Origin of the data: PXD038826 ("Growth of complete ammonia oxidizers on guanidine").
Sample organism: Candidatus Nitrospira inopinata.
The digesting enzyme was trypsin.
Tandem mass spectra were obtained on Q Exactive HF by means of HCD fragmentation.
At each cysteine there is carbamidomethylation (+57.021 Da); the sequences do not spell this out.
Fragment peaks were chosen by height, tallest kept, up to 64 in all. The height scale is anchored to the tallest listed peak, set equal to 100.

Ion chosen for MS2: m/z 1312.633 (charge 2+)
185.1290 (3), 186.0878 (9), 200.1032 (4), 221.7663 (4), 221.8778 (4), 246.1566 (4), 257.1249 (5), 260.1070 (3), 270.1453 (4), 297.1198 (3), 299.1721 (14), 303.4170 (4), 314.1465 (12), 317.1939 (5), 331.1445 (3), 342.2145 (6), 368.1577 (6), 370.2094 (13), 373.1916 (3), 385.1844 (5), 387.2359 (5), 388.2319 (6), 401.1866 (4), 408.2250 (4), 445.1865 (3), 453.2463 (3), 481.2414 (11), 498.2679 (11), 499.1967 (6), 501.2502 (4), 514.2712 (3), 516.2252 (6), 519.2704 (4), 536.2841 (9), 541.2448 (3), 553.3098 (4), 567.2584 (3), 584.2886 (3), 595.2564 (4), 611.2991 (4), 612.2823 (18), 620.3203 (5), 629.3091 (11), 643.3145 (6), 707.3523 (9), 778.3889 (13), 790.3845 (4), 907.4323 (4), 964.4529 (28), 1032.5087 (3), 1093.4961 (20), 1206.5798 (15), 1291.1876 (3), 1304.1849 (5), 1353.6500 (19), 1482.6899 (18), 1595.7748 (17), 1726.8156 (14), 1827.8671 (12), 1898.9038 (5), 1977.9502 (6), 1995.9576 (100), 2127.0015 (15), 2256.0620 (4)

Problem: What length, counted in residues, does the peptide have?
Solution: 25 residues.

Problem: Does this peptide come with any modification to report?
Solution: The answer is no.

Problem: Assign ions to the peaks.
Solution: 246.1566 -> y2; 317.1939 -> y3; 388.2319 -> y4; 519.2704 -> y5; 620.3203 -> y6; 707.3523 -> y7; 778.3889 -> y8; 907.4323 -> y9; 964.4529 -> y10; 1093.4961 -> y11; 1206.5798 -> y12; 1353.6500 -> y13; 1482.6899 -> y14; 1595.7748 -> y15; 1726.8156 -> y16; 1827.8671 -> y17; 1898.9038 -> y18; 1995.9576 -> y19; 2127.0015 -> y20; 185.1290 -> b2; 299.1721 -> b3; 370.2094 -> b4; 498.2679 -> b5; 629.3091 -> b6; 1977.9502 -> y19-18; 481.2414 -> b5-17; 611.2991 -> b6-18; 612.2823 -> b6-17; 342.2145 -> a4; 186.0878 -> internal-AN; 200.1032 -> internal-AQ; 257.1249 -> internal-ANA; 260.1070 -> internal-QM; 270.1453 -> internal-PAT; 314.1465 -> internal-NAQ; 331.1445 -> internal-AQM; 385.1844 -> internal-ANAQ; 401.1866 -> internal-MPAT; 445.1865 -> internal-NAQM; 514.2712 -> internal-PATML; 643.3145 -> internal-PATMLE

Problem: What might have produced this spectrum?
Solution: LANAQMPATMLEFLEGEASTMAAAR (confidence 99%)